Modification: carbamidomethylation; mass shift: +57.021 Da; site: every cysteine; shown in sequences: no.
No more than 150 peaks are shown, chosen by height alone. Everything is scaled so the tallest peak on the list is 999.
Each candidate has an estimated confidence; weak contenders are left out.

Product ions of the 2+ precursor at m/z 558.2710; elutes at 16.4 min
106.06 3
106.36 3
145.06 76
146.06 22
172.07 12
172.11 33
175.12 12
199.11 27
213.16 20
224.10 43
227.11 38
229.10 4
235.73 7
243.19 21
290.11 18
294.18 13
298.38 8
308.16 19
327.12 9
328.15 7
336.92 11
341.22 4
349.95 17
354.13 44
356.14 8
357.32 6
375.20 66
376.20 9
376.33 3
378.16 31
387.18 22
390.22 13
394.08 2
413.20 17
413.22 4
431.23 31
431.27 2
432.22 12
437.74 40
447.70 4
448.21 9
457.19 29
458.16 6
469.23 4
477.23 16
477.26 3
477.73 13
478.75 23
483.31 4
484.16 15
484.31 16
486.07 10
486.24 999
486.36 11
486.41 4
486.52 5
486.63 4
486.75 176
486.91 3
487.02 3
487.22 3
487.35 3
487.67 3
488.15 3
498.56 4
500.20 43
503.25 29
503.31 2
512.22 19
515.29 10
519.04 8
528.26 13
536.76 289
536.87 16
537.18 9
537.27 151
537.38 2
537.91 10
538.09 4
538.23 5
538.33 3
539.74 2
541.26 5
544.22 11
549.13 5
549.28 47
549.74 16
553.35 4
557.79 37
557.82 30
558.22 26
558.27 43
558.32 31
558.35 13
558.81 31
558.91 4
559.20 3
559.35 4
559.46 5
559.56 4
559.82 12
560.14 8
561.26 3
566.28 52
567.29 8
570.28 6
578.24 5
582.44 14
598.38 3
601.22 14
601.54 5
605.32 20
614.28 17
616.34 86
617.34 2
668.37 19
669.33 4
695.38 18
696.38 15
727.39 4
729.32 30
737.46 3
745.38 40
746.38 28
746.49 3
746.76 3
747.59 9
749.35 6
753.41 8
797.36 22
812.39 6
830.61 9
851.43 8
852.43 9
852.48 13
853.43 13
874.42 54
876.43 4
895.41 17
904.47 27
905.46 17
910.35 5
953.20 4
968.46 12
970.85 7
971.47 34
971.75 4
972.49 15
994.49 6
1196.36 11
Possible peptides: {"[+43.0058]-TPEELQAER": 0.90}
Molecular formula: C45H74N14O19 | Mass error: +1.8 ppm | Backbone bonds with an ion: 8 of 8 | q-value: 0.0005 | Protein: Liver carboxylesterase 1 (CES1, P23141) | Measured neutral mass: 1114.527 Da
Assignments:
| m/z | ion |
|---|---|
| 145.06 | b1 |
| 146.06 | b1 M+1 |
| 175.12 | y1 |
| 224.10 | b2-H2O |
| 375.20 | y3 |
| 469.23 | internal-PEEL |
| 477.23 | y8-H2O++ |
| 477.73 | y8-NH3++ |
| 486.24 | y8++ |
| 500.20 | b4 |
| 503.25 | y4 |
| 616.34 | y5 |
| 617.34 | y5 M+1 |
| 745.38 | y6 |
| 746.38 | y6 M+1 |
| 812.39 | b7 |
| 874.42 | y7 |
| 971.47 | y8 |

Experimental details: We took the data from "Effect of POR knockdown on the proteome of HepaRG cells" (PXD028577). In terms of species, the sample is from Homo sapiens. Proteomic effects of CRISPR/Cas9-mediated POR knockdown in the human hepatic cell line HepaRG were studied. Two independent POR knockdown lines were compared with a vector control line using label-free LC-MS/MS, with three biological replicates each. Conditions of this sample: strain: HepaRG; material: differentiated HepaRG cells. The peptides result from digestion with trypsin. The mass spectrometer used for acquisition was 6550 iFunnel Q-TOF LC/MS.